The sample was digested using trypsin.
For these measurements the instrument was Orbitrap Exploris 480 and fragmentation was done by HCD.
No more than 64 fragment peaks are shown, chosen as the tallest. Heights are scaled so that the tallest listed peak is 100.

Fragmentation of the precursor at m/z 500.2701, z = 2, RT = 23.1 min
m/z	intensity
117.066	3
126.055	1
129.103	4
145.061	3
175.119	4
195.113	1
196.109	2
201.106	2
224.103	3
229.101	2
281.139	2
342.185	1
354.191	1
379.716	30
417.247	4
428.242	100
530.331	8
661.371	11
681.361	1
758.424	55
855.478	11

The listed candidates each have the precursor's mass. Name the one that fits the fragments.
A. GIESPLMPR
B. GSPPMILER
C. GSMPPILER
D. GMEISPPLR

GSPPMILER, labeled B. Series b and y, matched ions: 1 for A, 9 for B, 6 for C and 1 for D.

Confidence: 0.99
Peaks accounted for: 117.066 = a2 | 145.061 = b2 | 175.119 = y1 | 195.113 = int. PP | 201.106 = int. PM-CO | 224.103 = b3-H2O | 229.101 = int. PM | 342.185 = int. PMI | 379.716 = y6(2+) | 417.247 = y3 | 428.242 = y7(2+) | 530.331 = y4 | 661.371 = y5 | 681.361 = int. PPMILE | 758.424 = y6 | 855.478 = y7